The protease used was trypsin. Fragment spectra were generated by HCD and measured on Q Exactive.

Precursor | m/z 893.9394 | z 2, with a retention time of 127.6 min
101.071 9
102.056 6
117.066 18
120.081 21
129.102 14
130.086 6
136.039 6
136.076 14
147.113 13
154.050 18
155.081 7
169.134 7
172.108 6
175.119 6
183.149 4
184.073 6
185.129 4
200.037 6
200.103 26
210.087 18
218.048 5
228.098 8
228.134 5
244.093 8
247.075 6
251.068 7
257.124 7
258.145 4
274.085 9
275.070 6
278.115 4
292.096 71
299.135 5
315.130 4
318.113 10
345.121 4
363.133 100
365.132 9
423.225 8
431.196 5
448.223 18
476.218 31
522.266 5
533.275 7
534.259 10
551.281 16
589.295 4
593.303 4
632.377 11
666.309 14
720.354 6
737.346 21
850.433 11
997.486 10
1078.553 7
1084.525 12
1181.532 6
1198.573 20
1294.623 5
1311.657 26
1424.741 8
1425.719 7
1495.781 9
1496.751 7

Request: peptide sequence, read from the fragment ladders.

At charge 2+, a precursor m/z of 893.9394 gives a neutral mass of 1785.864 Da.

y ions read from the C-terminal end; the starting point is water plus a proton (19.018):
y1 147.113: +128.095 = K
y3 423.225: +276.112 = possibly E + F
y4 551.281: +128.056 = Q
y5 666.309: +115.028 = D
y6 737.346: +71.037 = A
y7 850.433: +113.087 = L/I
y9 1084.525: +234.092 = possibly A + Y, or F + S, or H + P
y10 1198.573: +114.048 = N
y11 1311.657: +113.084 = L/I
y12 1424.741: +113.084 = L/I
y13 1495.781: +71.040 = A
What is left from the last y ion to MH+: 291.09 = possibly C(+57.02) + M

Starting from a proton (1.007), the b series reads from the N-terminus:
b2 292.096: +291.089 = possibly C(+57.02) + M
b3 363.133: +71.037 = A
b4 476.218: +113.085 = L/I
b5 589.295: +113.077 = L/I

From these steps alone: (291.089 Da)ALLN(234.092 Da)LADQ(276.112 Da)K. L is written for L/I.

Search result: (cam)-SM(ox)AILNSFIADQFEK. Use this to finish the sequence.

291.089: (cam)-SM(ox), 291.089 by calculation
234.092: SF, 234.100 by calculation
276.112: FE, 276.111 by calculation
The peptide's calculated mass is 1785.861 Da.

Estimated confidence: 85%
Peak annotations:
- imm. Q, 101.071
- imm. E, 102.056
- a1, 117.066
- imm. F, 120.081
- y1-H2O, 129.102
- y1-NH3, 130.086
- y1, 147.113
- int. AI, 185.129
- b2-CH4SO, 228.098
- int. LN, 228.134
- int. DQ, 244.093
- y2-H2O, 258.145
- b2-H2O, 274.085
- b2, 292.096
- b3-CH4SO, 299.135
- int. ADQ, 315.130
- b3-H2O, 345.121
- b3, 363.133
- y3, 423.225
- a4, 448.223
- b4, 476.218
- y4-H2O, 533.275
- y4-NH3, 534.259
- y4, 551.281
- b5, 589.295
- y5, 666.309
- y6, 737.346
- y7, 850.433
- y9, 1084.525
- y10, 1198.573
- y11-NH3, 1294.623
- y11, 1311.657
- y12, 1424.741
- y13, 1495.781